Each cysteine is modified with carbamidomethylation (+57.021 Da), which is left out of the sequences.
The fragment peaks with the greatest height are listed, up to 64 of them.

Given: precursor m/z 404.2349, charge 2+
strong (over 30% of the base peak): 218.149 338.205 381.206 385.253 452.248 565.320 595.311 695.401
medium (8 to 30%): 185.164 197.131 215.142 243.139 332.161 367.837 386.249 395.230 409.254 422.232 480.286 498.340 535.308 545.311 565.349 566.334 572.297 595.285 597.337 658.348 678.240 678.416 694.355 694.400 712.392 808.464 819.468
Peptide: EILAYAK
Reliability: 0.45
Could also be: ELLAYAK (confidence 0.45)
The I/L forms fit the peaks equally well.
Neutral mass: 806.455 Da
Assigned peaks, taking the likeliest candidate: y2 +AK (218.149), y3 +Y (381.206), y4 +A (452.248), y6 +IL (678.416), b3-H2O (338.205), b5-H2O (572.297), a2 (215.142), p-H2O²⁺ (395.230)

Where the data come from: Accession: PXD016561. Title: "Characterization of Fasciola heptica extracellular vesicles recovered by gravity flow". The sample comes from Fasciola hepatica. Extracellular vesicles from 5 h adult worm excretory-secretory culture, concentrated by gravity flow dialysis (1000 kDa) and 0.2 µm filtered; in-solution trypsin digestion, C18 stage tip, nanoLC-ESI-MS/MS on Orbitrap Fusion, Mascot/Scaffold search. The sample: material: extracellular vesicles from excretory-secretory products; time: adult stage, 5 h culture; extract: gravity flow dialysis isolation. The protease used was trypsin.